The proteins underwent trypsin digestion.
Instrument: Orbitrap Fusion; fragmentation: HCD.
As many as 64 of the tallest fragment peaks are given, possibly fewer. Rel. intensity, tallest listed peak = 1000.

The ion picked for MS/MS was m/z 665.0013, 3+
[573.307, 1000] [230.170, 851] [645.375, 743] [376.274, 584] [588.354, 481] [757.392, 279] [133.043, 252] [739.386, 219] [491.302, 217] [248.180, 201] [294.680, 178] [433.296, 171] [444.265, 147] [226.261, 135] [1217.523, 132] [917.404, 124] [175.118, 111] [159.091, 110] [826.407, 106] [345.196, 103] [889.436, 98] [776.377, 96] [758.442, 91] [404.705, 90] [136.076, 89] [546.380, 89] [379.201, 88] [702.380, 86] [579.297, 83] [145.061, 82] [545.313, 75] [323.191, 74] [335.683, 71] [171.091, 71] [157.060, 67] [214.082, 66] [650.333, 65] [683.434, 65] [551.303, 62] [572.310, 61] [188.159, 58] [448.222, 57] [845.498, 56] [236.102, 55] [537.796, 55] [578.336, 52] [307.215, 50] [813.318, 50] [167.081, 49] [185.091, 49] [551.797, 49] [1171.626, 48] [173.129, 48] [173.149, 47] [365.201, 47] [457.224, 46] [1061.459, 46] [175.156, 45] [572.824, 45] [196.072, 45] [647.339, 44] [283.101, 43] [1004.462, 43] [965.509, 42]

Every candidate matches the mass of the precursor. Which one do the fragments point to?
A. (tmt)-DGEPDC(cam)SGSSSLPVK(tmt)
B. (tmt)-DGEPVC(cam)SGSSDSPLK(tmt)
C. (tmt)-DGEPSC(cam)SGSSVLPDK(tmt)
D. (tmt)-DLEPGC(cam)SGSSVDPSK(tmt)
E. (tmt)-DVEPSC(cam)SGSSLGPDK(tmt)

Answer: E

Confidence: confident, 99%
Identified fragments: 573.31 (b3); 230.17 (whole tag); 645.38 (y4); 376.27 (y1); 588.35 (y3); 757.39 (b5); 133.04 (immonium C(cam)); 739.39 (b5-H2O); 491.30 (y2); 294.68 (y3(2+)); 444.27 (b2); 1217.52 (b10-H2O); 345.20 (b1); 145.06 (int(SG)); 545.31 (a3); 323.19 (y4(2+)); 845.50 (y6); 167.08 (int(PS-H2O)); 185.09 (int(PS)); 1004.46 (b7)